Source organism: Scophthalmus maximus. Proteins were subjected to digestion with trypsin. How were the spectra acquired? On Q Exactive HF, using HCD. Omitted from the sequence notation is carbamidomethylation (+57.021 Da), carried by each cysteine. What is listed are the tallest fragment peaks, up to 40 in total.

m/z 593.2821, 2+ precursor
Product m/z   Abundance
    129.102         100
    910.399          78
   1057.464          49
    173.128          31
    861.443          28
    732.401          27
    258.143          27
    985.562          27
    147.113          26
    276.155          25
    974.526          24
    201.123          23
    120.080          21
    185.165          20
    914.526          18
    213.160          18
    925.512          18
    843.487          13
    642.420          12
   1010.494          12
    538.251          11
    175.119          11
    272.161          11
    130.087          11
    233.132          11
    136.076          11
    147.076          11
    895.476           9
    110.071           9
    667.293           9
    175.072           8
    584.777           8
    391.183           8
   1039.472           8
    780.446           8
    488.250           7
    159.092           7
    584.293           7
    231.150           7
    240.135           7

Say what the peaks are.
imm(F) (120.080) | y1-H2O (129.102) | y1-NH3 (130.087) | y1 (147.113) | imm(W) (159.092) | y2-H2O (258.143) | y2 (276.155) | y3 (391.183) | y4 (538.251) | precursor-NH3++ (584.777) | y5 (667.293) | y8 (1057.464)

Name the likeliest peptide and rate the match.
KFGWEFDEK
Confidence: confident

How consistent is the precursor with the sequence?
The theoretical value, m/z 593.2824, yields a relative error of -0.5 ppm.

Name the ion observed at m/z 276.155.
m/z 276.155 is assigned as y2, that is, the last 2 residues (EK), charge 1+.

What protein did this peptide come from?
thioredoxin-disulfide reductase (NADPH) (txnrd3, A0A8D3B5C4), residues 228 to 236 (other genes whose proteins hold it: 1).